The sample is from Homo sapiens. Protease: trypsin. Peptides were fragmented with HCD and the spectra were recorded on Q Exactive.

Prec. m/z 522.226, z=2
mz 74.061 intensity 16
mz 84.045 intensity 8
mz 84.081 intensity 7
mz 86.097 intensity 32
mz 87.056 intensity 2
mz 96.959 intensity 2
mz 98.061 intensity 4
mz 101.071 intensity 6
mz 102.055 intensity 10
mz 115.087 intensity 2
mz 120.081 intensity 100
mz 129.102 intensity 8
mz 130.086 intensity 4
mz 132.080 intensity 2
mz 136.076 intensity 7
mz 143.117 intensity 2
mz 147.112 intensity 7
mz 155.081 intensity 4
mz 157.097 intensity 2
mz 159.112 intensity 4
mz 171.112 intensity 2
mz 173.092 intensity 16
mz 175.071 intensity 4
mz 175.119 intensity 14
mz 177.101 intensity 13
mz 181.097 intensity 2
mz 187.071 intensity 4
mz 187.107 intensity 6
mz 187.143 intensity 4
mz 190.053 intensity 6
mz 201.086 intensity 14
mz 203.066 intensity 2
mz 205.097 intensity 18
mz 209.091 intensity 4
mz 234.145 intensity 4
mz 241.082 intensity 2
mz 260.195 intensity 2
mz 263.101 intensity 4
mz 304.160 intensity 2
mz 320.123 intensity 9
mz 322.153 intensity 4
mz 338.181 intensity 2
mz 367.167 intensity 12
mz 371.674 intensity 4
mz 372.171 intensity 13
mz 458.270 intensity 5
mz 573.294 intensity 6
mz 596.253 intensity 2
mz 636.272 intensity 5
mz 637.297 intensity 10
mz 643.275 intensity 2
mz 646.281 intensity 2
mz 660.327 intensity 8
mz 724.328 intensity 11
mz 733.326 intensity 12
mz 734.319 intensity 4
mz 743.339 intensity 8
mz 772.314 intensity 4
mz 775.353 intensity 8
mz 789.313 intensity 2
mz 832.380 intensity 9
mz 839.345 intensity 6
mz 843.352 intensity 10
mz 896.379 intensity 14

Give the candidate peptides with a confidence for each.
FGDSN(deam)TVM(ox)R
Conf.: 95%

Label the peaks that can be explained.
m/z 74.061: immonium T
m/z 120.081: immonium F
m/z 175.119: y_1+
m/z 177.101: a_2+
m/z 205.097: b_2+
m/z 320.123: b_3+
m/z 322.153: y_2+
m/z 458.270: y_4-CH4SO+
m/z 637.297: y_5+
m/z 660.327: y_6-CH4SO+
m/z 724.328: y_6+
m/z 775.353: y_7-CH4SO+
m/z 832.380: y_8-CH4SO+
m/z 896.379: y_8+

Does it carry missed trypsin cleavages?
No missed sites.